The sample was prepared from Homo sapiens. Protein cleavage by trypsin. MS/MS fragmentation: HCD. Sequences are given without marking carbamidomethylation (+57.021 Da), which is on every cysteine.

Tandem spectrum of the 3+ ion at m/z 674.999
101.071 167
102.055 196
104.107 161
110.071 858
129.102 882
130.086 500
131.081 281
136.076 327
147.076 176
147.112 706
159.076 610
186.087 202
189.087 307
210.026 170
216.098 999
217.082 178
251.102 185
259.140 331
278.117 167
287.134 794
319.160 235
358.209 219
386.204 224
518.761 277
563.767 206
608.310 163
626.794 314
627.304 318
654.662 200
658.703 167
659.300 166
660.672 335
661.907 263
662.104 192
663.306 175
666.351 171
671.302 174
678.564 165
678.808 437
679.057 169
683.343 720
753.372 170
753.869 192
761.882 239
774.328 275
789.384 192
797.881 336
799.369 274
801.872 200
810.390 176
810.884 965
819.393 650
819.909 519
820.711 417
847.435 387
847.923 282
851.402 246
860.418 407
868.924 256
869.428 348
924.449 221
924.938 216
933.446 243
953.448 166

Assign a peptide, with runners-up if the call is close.
TGGAVDR[Deamidated]LTDTSRYTGSHK [90%]

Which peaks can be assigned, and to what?
216.098: b(3)+
810.884: y(14)-NH3++
129.102: y(1)-H2O+
110.071: imm. H
287.134: b(4)+
683.343: y(12)++
147.112: y(1)+
819.393: y(14)++
159.076: b(2)+
130.086: y(1)-NH3+
860.418: y(15)-NH3++
869.428: y(15)++ M+1
259.140: a(4)+
136.076: imm. Y
626.794: y(11)++
189.087: int(TS)
131.081: a(2)+
518.761: y(9)++
868.924: y(15)++
761.882: y(13)++
386.204: b(5)+
924.449: y(17)-NH3++
358.209: a(5)+
186.087: int(GGA)
789.384: b(15)-H2O++
753.869: y(13)-NH3++ M+1
217.082: int(TD)
810.390: y(14)-H2O++
753.372: y(13)-NH3++

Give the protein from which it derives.
Tubulin polymerization-promoting protein family member 3 (TPPP3, Q9BW30), residues 118 to 136.